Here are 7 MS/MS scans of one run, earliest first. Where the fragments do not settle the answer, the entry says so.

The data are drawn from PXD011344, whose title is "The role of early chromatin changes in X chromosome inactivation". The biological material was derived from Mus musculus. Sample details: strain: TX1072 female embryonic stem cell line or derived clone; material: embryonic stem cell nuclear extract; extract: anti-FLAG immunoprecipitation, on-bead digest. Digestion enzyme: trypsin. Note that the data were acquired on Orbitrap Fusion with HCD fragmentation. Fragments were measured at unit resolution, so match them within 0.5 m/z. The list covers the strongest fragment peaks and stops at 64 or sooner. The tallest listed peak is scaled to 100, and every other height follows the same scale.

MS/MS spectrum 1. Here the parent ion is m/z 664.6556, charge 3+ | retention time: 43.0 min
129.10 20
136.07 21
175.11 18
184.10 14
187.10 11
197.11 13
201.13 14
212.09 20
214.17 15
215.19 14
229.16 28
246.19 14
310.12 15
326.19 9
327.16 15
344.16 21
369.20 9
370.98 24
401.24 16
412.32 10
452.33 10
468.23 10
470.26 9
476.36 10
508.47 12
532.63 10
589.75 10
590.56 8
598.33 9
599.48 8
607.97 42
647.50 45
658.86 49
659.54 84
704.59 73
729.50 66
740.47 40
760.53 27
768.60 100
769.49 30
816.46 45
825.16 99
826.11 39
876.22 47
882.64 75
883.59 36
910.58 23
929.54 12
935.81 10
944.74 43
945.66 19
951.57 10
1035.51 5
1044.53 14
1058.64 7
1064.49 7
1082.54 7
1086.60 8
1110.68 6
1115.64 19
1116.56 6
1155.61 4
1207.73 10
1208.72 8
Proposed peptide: NNDLQDNYLTELNRNR
Confidence: high, 98%
Not ruled out: n/a
Protein: Leucine zipper protein 1 (Luzp1, Q8R4U7)
Organism: Mus musculus
Precursor neutral mass: 1990.945 Da
Explained peaks: 768.60 y12 2+, 825.16 y13 2+, 882.64 y14 2+, 704.59 y11 2+, 658.86 parent-H2O 3+, 229.16 b2, 344.16 b3, 136.07 immonium Y, 212.09 b2-NH3, 175.11 y1, 401.24 y6 2+, 327.16 b3-NH3, 201.13 a2, 508.47 y8 2+, 589.75 y9 2+, 470.26 y11 3+, 326.19 b3-H2O

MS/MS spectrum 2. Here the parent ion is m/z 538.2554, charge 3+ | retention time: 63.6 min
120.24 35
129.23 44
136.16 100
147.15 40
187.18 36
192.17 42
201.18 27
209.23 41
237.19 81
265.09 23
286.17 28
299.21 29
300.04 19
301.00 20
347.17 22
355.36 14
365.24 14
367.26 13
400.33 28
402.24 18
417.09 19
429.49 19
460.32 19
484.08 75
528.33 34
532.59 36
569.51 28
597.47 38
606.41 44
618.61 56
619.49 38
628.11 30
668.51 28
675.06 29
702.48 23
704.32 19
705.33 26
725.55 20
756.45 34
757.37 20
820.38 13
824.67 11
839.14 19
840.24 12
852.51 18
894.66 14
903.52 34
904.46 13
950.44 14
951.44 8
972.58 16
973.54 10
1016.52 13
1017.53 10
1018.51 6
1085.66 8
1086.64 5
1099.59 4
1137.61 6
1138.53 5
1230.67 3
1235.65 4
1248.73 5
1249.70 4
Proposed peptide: unassigned
Precursor neutral mass: 1611.744 Da

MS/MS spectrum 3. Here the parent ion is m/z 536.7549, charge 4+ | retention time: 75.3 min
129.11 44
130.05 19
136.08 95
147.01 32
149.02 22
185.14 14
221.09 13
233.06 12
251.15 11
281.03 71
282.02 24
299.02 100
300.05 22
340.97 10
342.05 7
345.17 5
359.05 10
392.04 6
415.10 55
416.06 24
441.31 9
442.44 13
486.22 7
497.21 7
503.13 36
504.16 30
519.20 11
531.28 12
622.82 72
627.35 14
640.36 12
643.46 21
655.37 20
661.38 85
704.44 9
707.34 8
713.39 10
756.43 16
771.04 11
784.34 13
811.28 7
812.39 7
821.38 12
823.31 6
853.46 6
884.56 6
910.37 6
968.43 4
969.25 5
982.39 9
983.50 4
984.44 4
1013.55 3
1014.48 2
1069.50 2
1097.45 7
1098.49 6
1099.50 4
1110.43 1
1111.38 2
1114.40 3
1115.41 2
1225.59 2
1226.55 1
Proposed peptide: not identified
Precursor neutral mass: 2142.990 Da

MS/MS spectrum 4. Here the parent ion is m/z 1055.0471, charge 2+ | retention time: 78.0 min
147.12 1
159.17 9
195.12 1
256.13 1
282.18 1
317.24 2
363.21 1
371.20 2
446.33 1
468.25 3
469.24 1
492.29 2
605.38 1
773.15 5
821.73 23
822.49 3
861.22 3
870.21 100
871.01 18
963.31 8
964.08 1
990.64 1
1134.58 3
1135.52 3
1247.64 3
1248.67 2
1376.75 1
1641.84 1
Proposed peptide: unknown
Precursor neutral mass: 2108.080 Da

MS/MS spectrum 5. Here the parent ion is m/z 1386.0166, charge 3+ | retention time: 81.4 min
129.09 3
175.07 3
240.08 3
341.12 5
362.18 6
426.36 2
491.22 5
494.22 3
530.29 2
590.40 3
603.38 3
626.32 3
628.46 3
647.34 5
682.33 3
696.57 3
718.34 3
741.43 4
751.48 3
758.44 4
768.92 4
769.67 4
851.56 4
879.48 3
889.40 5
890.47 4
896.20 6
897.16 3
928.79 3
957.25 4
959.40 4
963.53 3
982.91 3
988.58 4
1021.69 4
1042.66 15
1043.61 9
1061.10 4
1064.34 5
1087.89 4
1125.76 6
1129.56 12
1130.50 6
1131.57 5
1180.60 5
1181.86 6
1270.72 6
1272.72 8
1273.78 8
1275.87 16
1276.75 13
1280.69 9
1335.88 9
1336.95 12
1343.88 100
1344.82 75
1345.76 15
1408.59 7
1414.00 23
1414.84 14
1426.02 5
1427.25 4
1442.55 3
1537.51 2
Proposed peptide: not identified
Precursor neutral mass: 4155.028 Da

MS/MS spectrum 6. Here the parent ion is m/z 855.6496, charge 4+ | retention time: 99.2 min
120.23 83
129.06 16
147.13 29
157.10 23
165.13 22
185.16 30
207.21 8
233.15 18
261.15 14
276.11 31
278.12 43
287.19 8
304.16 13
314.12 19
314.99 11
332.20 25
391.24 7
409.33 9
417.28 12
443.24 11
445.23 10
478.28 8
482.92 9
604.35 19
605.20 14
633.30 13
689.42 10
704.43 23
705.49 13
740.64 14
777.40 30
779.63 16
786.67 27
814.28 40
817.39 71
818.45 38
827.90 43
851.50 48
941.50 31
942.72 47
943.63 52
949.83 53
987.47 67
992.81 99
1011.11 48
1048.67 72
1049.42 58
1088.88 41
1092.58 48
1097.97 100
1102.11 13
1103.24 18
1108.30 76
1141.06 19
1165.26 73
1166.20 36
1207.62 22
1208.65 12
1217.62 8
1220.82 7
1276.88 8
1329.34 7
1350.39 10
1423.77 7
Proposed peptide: no reliable match
Precursor neutral mass: 3418.569 Da

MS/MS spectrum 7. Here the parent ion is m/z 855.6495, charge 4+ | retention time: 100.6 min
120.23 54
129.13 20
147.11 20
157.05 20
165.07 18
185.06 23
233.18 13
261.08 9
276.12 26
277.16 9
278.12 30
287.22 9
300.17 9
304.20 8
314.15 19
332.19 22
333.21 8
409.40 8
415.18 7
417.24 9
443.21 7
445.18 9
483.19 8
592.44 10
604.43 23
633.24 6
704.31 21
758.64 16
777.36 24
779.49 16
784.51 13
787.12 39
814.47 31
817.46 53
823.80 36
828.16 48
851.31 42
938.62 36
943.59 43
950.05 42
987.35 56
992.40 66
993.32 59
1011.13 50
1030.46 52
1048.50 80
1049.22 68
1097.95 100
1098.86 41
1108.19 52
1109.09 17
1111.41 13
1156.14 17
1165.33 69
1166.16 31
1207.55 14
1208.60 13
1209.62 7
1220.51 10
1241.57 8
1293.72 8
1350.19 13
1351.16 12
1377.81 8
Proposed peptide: no reliable match
Precursor neutral mass: 3418.569 Da